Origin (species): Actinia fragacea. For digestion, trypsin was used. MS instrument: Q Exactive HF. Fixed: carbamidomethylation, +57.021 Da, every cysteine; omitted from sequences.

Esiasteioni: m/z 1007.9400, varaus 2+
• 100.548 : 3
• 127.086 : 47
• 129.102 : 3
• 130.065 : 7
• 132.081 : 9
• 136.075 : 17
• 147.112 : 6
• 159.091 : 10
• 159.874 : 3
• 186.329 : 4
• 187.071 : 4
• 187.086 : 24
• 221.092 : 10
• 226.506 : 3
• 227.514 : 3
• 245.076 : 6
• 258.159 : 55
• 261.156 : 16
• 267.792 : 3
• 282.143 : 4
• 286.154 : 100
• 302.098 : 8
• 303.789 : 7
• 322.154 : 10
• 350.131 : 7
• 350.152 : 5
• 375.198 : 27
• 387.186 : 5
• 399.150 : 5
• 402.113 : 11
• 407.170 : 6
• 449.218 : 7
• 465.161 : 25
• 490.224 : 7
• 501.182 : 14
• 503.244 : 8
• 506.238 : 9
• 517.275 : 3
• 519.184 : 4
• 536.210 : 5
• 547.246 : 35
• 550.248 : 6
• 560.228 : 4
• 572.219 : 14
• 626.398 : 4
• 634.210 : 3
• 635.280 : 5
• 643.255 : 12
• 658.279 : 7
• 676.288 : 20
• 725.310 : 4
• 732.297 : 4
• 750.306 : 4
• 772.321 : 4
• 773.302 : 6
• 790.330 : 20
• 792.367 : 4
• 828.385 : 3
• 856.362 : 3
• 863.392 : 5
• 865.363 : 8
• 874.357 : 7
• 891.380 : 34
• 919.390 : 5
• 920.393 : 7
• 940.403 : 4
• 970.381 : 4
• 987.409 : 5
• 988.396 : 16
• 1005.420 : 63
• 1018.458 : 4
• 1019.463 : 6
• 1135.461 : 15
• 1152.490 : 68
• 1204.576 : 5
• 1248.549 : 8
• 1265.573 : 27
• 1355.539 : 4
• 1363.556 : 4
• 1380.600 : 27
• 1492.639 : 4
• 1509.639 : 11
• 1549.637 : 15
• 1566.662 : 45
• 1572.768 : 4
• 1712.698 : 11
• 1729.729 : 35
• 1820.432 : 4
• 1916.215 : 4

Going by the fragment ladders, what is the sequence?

The precursor, m/z 1007.9400 with charge state 2+, has neutral mass 2013.865 Da.

The y-ion series, read from the C-terminus, with a start of 19.018 (water plus a proton):
y1 147.112: +128.094 = K
y? 261.156: +114.044 = tentatively N, or G + G
y? 375.198: +114.042 = N
y? 490.224: +115.026 = D
y? 547.246: +57.022 = G
y? 676.288: +129.042 = E
y? 790.330: +114.042 = N
y? 891.380: +101.050 = T
y? 1005.420: +114.040 = N
y? 1152.490: +147.070 = F
y? 1265.573: +113.083 = L/I
y? 1380.600: +115.027 = D
y? 1509.639: +129.039 = E
y? 1566.662: +57.023 = G
y? 1729.729: +163.067 = Y
Subtract the last y ion from the whole peptide (MH+): 285.14 = a gap that may be E + R, or V + W (this step gives no order)

We read the b series from the N-terminus, starting from a proton (1.007):
b2 286.154: +285.147 = a gap that may be E + R, or V + W (this step gives no order)
b3 449.218: +163.064 = Y
b4 506.238: +57.020 = G
b5 635.280: +129.042 = E
b6 750.306: +115.026 = D
b7 863.392: +113.086 = L/I

So far the sequence reads {285.147}YGEDLFNTNEGDN{114.044}K, with masses in place of the unread parts. Any L could be I.

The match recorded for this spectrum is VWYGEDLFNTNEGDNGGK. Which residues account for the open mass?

VW accounts for the 285.147 gap (calc. 285.148).
GG accounts for the 114.044 gap (calc. 114.043).
Whole peptide: calculated 2013.870 Da, measured 2013.865.

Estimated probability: 99%
Fragment assignments:
- 286.154: b2
- 1152.490: y11
- 1005.420: y10
- 258.159: a2
- 1566.662: y15
- 547.246: y6
- 1729.729: y16
- 891.380: y9
- 375.198: y4
- 1380.600: y13
- 1265.573: y12
- 465.161: internal YGED
- 676.288: y7
- 790.330: y8
- 136.075: immonium Y
- 988.396: y10-NH3
- 261.156: y3
- 1135.461: y11-NH3
- 1549.637: y15-NH3
- 1509.639: y14
- 1712.698: y16-NH3
- 159.091: immonium W
- 221.092: internal YG
- 506.238: b4
- 302.098: internal GED
- 1248.549: y12-NH3
- 865.363: y16(2+)
- 874.357: y9-NH3
- 490.224: y5
- 350.131: internal YGE
- 658.279: y7-H2O
- 449.218: b3
- 245.076: internal ED
- 773.302: y8-NH3
- 147.112: y1
- 407.170: internal WYG
- 863.392: b7
- 635.280: b5
- 536.210: internal WYGE
- 987.409: y10-H2O
- 750.306: b6
- 772.321: y8-H2O
- 732.297: b6-H2O
- 187.071: internal GE
- 856.362: y16-H2O(2+)
- 129.102: y1-H2O